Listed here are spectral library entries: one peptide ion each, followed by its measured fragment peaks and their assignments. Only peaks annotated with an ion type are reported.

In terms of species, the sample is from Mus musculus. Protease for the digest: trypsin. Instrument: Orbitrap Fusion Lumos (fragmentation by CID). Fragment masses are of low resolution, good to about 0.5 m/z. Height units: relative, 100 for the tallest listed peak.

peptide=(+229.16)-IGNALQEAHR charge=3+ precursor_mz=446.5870
175.07|6[y1] 293.21|11[b4²⁺]
312.03|31[y2] 320.73|8[y5²⁺]
349.81|14[b5²⁺] 377.27|10[y6²⁺]
383.21|19[y3] 384.22|3[y3 isotope]
412.74|3[y7²⁺] 440.60|67[p-H2O³⁺]
478.30|6[b7²⁺] 494.25|2[y4-H2O]
512.24|43[y4] 513.30|9[y4 isotope]
514.37|19[b3] 515.30|6[b3 isotope]
557.32|2[a4] 582.53|8[b9²⁺]
585.38|100[b4] 586.43|26[b4 isotope]
622.33|4[y5-H2O] 623.33|12[y5-NH3]
624.27|3[y5-NH3 isotope] 640.35|68[y5]
641.26|17[y5 isotope] 698.45|27[b5]
699.43|6[b5 isotope] 753.45|2[y6]
826.56|4[b6] 1026.61|2[b8]
Certainty: very high

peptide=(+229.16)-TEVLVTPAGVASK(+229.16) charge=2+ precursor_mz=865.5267
376.24|30[y1] 460.22|57[b2]
463.27|26[y2] 534.29|19[y3]
559.29|69[b3] 672.43|100[b4]
771.40|80[b5] 858.47|85[y7]
959.60|55[y8] 1058.51|18[y9]
Certainty: very high

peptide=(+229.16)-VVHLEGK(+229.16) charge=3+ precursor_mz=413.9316
283.28|79[b3²⁺] 329.26|8[b1]
338.28|15[y4²⁺] 339.83|31[b4²⁺]
358.27|3[y1-H2O] 376.33|13[y1]
377.22|4[y1 isotope] 404.38|49[b5²⁺]
408.04|10[p-H2O³⁺] 428.32|28[b2]
429.27|5[b2 isotope] 433.27|100[y2]
434.28|12[y2 isotope] 537.37|4[a3]
544.24|8[y3-H2O] 562.35|71[y3]
563.33|13[y3 isotope] 565.33|70[b3]
566.36|17[b3 isotope] 675.41|11[y4]
676.40|3[y4 isotope]
Certainty: very high

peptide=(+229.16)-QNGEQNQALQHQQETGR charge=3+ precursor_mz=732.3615
333.21|17[y3] 428.41|35[y7²⁺]
514.86|58[b7²⁺] 548.88|15[y9²⁺]
550.37|81[b8²⁺] 584.41|12[y10²⁺]
590.29|28[y5] 658.42|50[b4]
700.36|20[y6-H2O] 718.42|39[y6]
719.58|14[y6 isotope] 786.46|32[b5]
803.50|34[b12²⁺] 855.52|100[y7]
856.45|16[y7 isotope] 867.86|56[b13²⁺]
900.44|14[b6] 932.24|42[b14²⁺]
965.50|12[y8-H2O] 983.49|55[y8]
984.48|18[y8 isotope] 1011.23|17[b16²⁺]
1028.62|26[b7] 1096.62|41[y9]
1099.56|20[b8] 1167.62|22[y10]
1212.74|25[b9] 1340.76|30[b10]
Certainty: very high

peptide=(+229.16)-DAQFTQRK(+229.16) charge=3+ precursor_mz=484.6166
345.18|23[b1] 376.24|33[y1]
478.83|57[p-H2O³⁺] 515.28|26[y2-NH3]
544.33|49[b3] 545.46|12[b3 isotope]
554.46|100[y7²⁺] 643.44|20[y3-NH3]
691.39|29[b4] 792.54|6[b5]
Certainty: high